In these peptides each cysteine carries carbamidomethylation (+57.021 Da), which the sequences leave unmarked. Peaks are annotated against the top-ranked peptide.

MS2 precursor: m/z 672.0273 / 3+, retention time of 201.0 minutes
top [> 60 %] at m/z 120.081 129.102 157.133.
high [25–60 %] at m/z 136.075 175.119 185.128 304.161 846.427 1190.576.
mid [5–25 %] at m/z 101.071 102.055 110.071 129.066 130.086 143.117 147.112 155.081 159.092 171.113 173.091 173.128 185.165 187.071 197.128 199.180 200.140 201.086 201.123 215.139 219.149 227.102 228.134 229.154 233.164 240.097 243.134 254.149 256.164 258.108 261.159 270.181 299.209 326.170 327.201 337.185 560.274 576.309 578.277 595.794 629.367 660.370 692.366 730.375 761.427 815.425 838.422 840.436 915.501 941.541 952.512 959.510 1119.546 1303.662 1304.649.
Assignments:
mz,ion
102.055,Imm-E
157.133,a2
175.119,y1
185.128,b2
228.134,int. GLG
240.097,int. AEG-H2O
256.164,b3
258.108,int. AEG
270.181,int. LGV
304.161,y2
327.201,int. GLGV
560.274,y9(2+)
595.794,y10(2+)
660.370,y5
730.375,y13(2+)
815.425,y15(2+)
846.427,y7
959.510,y8
1119.546,y9
1190.576,y10
1303.662,y11
Plausible peptides:
1) ALAEGLGVIACIGEKLDER (99%)
Modified residues: only the fixed ones
Calculated mass: 2013.0565 Da
Mass error: +1.8 ppm
Bonds covered: 12 of 18
Species: Homo sapiens
Measured neutral mass: 2013.060 Da

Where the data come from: The sample material stems from Homo sapiens. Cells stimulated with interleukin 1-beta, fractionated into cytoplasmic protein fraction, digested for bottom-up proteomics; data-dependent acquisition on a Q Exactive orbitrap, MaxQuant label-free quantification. Conditions of this sample: material: primary fibroblasts; treatment: interleukin 1-beta; extract: cytoplasmic fraction; method: Q Exactive, data-dependent, label-free. Fragment ions were generated by HCD.